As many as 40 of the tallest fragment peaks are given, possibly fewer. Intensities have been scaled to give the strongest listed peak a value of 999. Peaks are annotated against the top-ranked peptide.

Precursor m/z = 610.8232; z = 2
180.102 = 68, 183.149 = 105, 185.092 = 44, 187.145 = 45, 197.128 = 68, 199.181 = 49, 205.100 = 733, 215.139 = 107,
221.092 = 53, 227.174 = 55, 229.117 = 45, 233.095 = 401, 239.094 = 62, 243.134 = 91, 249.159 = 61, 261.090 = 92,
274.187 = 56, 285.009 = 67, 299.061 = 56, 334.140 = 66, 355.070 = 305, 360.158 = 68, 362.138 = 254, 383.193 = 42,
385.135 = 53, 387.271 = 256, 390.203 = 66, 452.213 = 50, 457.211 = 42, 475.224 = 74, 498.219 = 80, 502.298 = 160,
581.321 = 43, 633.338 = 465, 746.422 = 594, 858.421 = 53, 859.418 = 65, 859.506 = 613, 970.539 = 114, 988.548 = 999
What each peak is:
274.187 → y2 +VR
387.271 → y3 +L
502.298 → y4 +D
633.338 → y5 +M
746.422 → y6 +L
859.506 → y7 +L
988.548 → y8 +E
233.095 → b2 +TM
362.138 → b3 +E
475.224 → b4 +L
970.539 → y8-H2O
457.211 → b4-H2O
205.100 → a2
334.140 → a3
199.181 → internal-LL-CO
215.139 → internal-EL-CO
227.174 → internal-LL
229.117 → internal-DL
243.134 → internal-EL
261.090 → internal-ME
360.158 → internal-LMD
ID: TMELLMDLVR
Certainty: confident
Modifications: none
Formula: C52H93N13O16S2
Calculated mass: 1219.6305 Da
Mass error: +1.1 ppm
Matched intensity: 79%
Backbone bonds with an ion: 7 of 9
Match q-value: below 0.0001
Source protein: Glucose-6-phosphate isomerase (pgi, Q8KDQ7)
Location: 58-67
Neutral mass: 1219.632 Da
Order not shown by the fragments: T1-M2, V9-R10

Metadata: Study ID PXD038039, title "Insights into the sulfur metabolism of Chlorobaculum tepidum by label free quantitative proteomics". The sample was obtained from Chlorobaculum tepidum TLS. Sample conditions: material: whole cell lysate; time: 20 hours post incubation. The digestion used trypsin. Fragmentation by HCD.